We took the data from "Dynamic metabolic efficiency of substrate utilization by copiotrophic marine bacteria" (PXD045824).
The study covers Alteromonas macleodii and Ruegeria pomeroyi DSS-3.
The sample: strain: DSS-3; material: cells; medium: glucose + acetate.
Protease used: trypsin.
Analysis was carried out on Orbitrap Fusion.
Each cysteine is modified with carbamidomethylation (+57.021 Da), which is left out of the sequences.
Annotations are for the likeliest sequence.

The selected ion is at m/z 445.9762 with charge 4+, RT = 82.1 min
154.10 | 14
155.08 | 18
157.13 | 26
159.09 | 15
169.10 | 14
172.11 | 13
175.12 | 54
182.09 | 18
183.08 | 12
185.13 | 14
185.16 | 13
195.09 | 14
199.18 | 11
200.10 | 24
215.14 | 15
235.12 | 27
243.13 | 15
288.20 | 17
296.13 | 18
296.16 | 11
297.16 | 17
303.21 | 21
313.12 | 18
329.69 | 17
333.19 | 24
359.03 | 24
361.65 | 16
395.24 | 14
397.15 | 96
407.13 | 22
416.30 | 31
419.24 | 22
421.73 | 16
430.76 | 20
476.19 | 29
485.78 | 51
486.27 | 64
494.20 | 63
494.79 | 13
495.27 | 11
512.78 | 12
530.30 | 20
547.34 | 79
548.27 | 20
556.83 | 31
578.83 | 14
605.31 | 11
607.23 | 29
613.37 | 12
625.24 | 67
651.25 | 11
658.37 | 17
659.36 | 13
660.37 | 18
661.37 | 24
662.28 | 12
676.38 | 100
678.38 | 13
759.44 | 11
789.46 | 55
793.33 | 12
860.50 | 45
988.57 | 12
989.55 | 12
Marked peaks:
| m/z | ion |
|---|---|
| 303.21 | y2+ +RK |
| 416.30 | y3+ +L |
| 547.34 | y4+ +M |
| 676.38 | y5+ +E |
| 789.46 | y6+ +L |
| 395.24 | y6++ |
| 860.50 | y7+ +A |
| 430.76 | y7++ |
| 988.57 | y8+ +Q |
| 494.79 | y8++ |
| 530.30 | y9++ +A |
| 578.83 | y10++ +P |
| 625.24 | b6+ |
| 313.12 | b6++ |
| 361.65 | b7++ +P |
| 793.33 | b8+ +A |
| 658.37 | y5-H2O+ |
| 329.69 | y5-H2O++ |
| 485.78 | y8-H2O++ |
| 486.27 | y8-NH3++ |
| 607.23 | b6-H2O+ |
| 157.13 | int. AL-CO |
| 169.10 | int. PA |
| 172.11 | int. AQ-CO |
| 185.13 | int. AL |
| 195.09 | int. HG |
| 200.10 | int. AQ |
| 215.14 | int. LE-CO |
| 235.12 | int. PH |
| 243.13 | int. LE |
| 297.16 | int. PAQ |
| 397.15 | int. HGSD |
| 494.20 | int. PHGSD |
Putative peptide: MPHGSDPAQALEMLRK, 99%
PTMs: none; Theoretical neutral mass: 1779.8760 Da; Precursor mass error: -0.2 ppm; Share of listed intensity explained: 66%; Backbone bonds with an ion: 9 of 15; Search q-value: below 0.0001; Protein: Segregation and condensation protein B (scpB, Q5LQJ0); Residues: 45-60; Species: Ruegeria pomeroyi; Observed mass: 1779.876 Da; Order taken from the database: M1-D6, R15-K16